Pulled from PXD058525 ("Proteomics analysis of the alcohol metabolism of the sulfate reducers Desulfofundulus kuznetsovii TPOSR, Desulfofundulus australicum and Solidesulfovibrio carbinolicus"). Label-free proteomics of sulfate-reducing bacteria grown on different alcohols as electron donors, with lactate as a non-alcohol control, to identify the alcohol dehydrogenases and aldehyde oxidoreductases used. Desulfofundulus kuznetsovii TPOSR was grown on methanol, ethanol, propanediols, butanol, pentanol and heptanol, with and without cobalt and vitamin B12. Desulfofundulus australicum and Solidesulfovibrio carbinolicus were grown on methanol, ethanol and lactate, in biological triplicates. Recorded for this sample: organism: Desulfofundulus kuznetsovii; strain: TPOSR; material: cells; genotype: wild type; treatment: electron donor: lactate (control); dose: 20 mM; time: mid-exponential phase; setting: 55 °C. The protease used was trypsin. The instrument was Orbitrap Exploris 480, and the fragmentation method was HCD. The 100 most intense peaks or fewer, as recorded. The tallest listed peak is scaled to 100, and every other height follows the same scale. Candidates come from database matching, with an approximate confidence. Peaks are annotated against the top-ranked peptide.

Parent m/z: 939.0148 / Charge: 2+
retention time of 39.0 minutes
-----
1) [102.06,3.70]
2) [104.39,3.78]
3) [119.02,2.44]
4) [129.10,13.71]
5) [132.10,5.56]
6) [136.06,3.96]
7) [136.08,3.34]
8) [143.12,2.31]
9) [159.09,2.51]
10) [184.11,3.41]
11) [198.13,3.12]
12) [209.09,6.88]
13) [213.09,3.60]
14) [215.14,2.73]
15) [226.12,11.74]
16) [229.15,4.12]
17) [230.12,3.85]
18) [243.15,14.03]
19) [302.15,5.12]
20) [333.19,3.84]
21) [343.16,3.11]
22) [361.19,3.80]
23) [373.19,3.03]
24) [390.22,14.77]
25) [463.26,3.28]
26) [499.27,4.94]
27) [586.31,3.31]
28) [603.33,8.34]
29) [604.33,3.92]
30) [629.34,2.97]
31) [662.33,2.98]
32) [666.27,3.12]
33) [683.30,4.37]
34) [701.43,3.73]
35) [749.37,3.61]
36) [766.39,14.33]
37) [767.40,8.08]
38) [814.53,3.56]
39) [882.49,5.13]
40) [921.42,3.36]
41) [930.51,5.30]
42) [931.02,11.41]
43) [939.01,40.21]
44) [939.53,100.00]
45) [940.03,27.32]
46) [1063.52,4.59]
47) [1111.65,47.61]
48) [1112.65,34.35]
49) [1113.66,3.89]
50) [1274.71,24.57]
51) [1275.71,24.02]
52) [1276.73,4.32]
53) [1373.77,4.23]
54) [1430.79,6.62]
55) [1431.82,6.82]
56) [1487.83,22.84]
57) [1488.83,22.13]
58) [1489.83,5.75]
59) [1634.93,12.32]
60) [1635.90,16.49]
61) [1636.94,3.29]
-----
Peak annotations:
imm(E) 102.06
imm(Y) 136.08
int TL 215.14
b2-17 226.12
int QT 230.12
b2 243.15
int KFG 333.19
int FGGV 361.19
b3-17 373.19
b3 390.22
b6 603.33
b6 isotope 604.33
y6 701.43
b7-17 749.37
b7 766.39
b7 isotope 767.40
y7 814.53
precursor-17^2 930.51
precursor^2 939.01
b10 1063.52
y10 1111.65
y10 isotope 1112.65
y10 2nd isotope 1113.66
y11 1274.71
y11 isotope 1275.71
y12 1373.77
y13 1430.79
y14 1487.83
y14 isotope 1488.83
y14 2nd isotope 1489.83
Sequence: NKFGGVYPAEIIAQTLR
Certainty: good, 90%
PTMs: none; Molecular formula: C86H137N23O24; Calculated mass: 1876.0207 Da; Precursor mass error: -3.0 ppm; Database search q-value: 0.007